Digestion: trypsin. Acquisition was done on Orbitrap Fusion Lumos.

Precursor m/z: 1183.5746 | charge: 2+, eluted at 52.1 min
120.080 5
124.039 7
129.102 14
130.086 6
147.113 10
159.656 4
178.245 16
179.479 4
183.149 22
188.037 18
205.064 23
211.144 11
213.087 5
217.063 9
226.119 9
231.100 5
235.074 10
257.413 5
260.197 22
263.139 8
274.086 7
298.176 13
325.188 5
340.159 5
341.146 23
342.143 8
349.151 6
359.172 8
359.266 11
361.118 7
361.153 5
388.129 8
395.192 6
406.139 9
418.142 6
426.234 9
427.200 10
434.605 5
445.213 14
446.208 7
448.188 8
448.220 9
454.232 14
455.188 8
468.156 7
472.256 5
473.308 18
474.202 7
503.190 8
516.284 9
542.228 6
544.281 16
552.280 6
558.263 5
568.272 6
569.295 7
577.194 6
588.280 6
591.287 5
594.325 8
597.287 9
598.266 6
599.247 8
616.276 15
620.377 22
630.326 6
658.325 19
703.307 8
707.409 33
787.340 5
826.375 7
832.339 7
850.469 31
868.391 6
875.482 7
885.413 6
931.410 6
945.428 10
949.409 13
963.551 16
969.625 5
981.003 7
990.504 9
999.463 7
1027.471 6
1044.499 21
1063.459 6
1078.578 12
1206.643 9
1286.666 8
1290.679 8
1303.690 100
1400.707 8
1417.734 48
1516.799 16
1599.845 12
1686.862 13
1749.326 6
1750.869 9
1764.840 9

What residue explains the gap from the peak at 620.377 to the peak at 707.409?
The match is serine (S): gap 87.032, residue mass 87.032.

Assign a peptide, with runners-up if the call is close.
1) GM[Oxidation]SNPLSM[Oxidation]LNPQDIESFNVLK (prob. 99%)

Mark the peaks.
120.08 -> Imm-F, 129.10 -> y1-H2O, 130.09 -> y1-NH3, 147.11 -> y1, 205.06 -> b2, 260.20 -> y2, 274.09 -> b3-H2O, 298.18 -> int(PLS), 325.19 -> int(NPL), 340.16 -> int(NPQ), 341.15 -> int(PQD), 342.14 -> b4-CH4SO, 349.15 -> int(SFN), 359.27 -> y3, 388.13 -> b4-H2O, 406.14 -> b4, 445.21 -> int(PLSM[Oxidation]), 448.22 -> int(SFNV), 454.23 -> int(PQDI), 455.19 -> int(NPQD), 473.31 -> y4, 503.19 -> b5, 552.28 -> b6-CH4SO, 588.28 -> a6, 598.27 -> b6-H2O, 599.25 -> b6-NH3, 616.28 -> b6, 620.38 -> y5, 703.31 -> b7, 707.41 -> y6, 832.34 -> b8-H2O, 981.00 -> y17²⁺, 1516.80 -> y13, 1599.85 -> y14-CH4SO, 1686.86 -> y15-CH4SO, 1750.87 -> y15

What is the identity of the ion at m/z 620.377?
Assignment for m/z 620.377: y5, i.e. the last 5 residues (FNVLK), charge 1+.

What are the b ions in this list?
b2, b4, b5, b6 and b7.

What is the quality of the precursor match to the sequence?
Theoretical m/z = 1183.5720, thus error = +2.2 ppm.

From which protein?
SusC/RagA family protein (CTM50_07065, A0A2D3NBN3), residues 197 to 217.